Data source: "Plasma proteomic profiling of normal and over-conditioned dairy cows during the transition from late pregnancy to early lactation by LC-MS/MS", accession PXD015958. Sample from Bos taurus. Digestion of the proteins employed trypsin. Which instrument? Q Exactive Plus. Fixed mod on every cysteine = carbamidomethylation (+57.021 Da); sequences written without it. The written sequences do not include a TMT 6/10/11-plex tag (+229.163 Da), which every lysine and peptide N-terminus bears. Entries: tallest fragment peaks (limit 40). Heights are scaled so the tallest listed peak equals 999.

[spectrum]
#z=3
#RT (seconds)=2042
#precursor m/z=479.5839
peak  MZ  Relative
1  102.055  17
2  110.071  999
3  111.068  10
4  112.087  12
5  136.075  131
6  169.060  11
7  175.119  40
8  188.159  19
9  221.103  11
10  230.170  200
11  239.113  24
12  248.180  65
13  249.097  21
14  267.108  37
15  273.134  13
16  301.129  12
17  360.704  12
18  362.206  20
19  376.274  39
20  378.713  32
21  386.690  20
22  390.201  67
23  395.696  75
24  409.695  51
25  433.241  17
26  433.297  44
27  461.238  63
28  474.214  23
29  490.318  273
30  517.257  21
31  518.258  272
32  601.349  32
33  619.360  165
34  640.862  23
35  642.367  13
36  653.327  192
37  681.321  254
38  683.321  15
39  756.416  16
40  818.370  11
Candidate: CAGYHEGGK
ID confidence: confident
Lower-ranked matches: -
Precursor mass error: +1.0 ppm
Share of listed intensity explained: 89%
Cleavages seen: 8 of 8
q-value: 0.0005
Protein's organism: Bos taurus
Neutral mass: 1435.730 Da
Specificity: one end was not made by the enzyme
Peaks accounted for: 102.055: immonium E; 110.071: immonium H; 136.075: immonium Y; 230.170: cleaved tag; 239.113: int(HE-28); 249.097: int(HE-18); 267.108: int(HE); 273.134: int(YH-28); 301.129: int(YH); 362.206: a1; 376.274: y1; 378.713: y5^2+; 390.201: b1; 409.695: b5^2+; 433.241: a2; 433.297: y2; 461.238: b2; 474.214: b6^2+; 490.318: y3; 518.258: b3; 601.349: y4-18; 619.360: y4; 653.327: a4; 681.321: b4; 756.416: y5